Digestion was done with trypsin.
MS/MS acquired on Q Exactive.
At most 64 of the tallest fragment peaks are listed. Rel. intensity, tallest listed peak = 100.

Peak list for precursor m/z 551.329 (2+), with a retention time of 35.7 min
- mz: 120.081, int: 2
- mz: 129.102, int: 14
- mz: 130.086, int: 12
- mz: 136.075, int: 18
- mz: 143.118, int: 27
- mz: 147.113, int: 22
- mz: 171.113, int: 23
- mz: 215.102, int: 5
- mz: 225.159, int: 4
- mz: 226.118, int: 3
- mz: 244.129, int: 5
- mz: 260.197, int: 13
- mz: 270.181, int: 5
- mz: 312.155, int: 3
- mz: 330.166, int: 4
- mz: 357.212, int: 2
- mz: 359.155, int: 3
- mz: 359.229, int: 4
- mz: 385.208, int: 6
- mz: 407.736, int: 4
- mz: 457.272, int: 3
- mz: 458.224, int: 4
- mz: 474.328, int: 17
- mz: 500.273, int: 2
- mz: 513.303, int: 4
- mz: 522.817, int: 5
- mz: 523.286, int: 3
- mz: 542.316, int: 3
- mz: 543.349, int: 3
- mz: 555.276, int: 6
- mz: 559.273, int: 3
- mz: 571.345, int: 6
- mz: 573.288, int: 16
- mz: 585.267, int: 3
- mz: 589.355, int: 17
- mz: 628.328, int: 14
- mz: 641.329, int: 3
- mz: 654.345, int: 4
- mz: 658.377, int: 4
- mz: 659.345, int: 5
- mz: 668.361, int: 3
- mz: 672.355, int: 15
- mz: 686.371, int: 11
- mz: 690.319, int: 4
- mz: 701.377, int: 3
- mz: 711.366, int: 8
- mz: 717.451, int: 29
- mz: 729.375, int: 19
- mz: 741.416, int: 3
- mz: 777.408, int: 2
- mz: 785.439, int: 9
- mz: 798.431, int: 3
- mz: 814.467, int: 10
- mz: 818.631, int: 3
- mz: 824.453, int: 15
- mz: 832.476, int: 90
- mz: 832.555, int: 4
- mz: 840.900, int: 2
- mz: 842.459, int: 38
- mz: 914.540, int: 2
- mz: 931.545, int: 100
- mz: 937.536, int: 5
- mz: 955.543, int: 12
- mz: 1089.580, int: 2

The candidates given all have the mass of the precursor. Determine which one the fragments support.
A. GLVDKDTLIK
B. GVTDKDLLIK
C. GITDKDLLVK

A fits best. Number of matched b and y ions: 17 for A, 6 for B and 5 for C.

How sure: 99%
Peak identities:
  129.102 y1-H2O
  130.086 y1-NH3
  143.118 a2
  147.113 y1
  171.113 b2
  215.102 int. VD
  244.129 int. DK
  260.197 y2
  270.181 b3
  312.155 int. DTL-H2O
  330.166 int. DTL
  357.212 a4
  359.155 int. DKD
  359.229 y6++
  385.208 b4
  407.736 y7-H2O++
  457.272 y8-H2O++
  458.224 int. VDKD
  474.328 y4
  513.303 b5
  522.817 y9++
  571.345 y5-H2O
  589.355 y5
  628.328 b6
  711.366 b7-H2O
  717.451 y6
  729.375 b7
  814.467 y7-H2O
  824.453 b8-H2O
  832.476 y7
  842.459 b8
  931.545 y8
  937.536 b9-H2O
  955.543 b9